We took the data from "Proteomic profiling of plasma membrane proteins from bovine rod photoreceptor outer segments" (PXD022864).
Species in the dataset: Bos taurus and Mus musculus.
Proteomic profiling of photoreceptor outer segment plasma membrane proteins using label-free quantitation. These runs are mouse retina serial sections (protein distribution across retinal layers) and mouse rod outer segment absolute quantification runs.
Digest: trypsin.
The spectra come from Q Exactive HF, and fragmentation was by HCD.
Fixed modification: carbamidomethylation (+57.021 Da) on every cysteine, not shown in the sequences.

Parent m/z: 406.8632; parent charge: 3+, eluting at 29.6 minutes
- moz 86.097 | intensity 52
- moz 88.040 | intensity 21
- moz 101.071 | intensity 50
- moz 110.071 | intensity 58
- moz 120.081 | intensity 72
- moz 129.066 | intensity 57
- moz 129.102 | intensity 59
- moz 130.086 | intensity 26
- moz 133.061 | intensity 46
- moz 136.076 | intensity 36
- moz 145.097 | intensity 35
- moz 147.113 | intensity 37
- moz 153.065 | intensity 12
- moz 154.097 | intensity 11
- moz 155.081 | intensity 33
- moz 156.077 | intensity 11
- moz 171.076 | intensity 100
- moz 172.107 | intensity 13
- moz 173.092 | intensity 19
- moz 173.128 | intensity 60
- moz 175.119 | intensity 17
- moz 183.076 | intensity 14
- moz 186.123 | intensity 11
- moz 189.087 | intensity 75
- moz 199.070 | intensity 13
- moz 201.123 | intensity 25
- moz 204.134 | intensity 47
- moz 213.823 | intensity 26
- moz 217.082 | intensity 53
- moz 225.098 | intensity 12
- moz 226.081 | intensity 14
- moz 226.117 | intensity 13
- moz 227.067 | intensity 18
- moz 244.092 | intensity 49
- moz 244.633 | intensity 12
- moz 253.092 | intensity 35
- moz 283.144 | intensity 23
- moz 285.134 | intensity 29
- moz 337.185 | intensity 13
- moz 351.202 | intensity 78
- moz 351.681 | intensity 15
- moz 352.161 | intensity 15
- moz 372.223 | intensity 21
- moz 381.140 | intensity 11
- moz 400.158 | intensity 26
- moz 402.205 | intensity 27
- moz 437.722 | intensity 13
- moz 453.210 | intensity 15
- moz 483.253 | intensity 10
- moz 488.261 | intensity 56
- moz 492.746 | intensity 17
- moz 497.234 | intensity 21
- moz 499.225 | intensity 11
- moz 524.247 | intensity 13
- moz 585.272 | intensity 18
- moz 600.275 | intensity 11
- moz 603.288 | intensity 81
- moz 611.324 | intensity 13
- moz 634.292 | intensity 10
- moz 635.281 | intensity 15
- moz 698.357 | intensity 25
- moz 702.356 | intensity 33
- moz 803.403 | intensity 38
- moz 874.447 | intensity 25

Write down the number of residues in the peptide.
Length: 11 residues.

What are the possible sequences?
TDQATVDHFGK
Assignment confidence: 99%

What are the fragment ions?
88.040,immonium D
101.071,immonium Q
110.071,immonium H
120.081,immonium F
129.102,y1-18
130.086,y1-17
145.097,AT-28 internal
147.113,y1
155.081,AT-18 internal
173.092,AT internal
173.128,TV-28 internal
186.123,y2-18
189.087,a2
199.070,b2-18
201.123,TV internal
204.134,y2
217.082,b2
225.098,DH-28 internal
244.092,DQ internal
244.633,y4^2
253.092,DH internal
285.134,HF internal
351.202,y3
351.681,y6^2
352.161,VDH internal
400.158,DHF internal
402.205,y7^2
437.722,y8^2
453.210,TVDH internal
488.261,y4
492.746,y9-18^2
499.225,b9-18^2
585.272,y5-18
603.288,y5
702.356,y6
803.403,y7
874.447,y8

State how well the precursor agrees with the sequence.
We calculate m/z 406.8632, so the error is +0.1 ppm.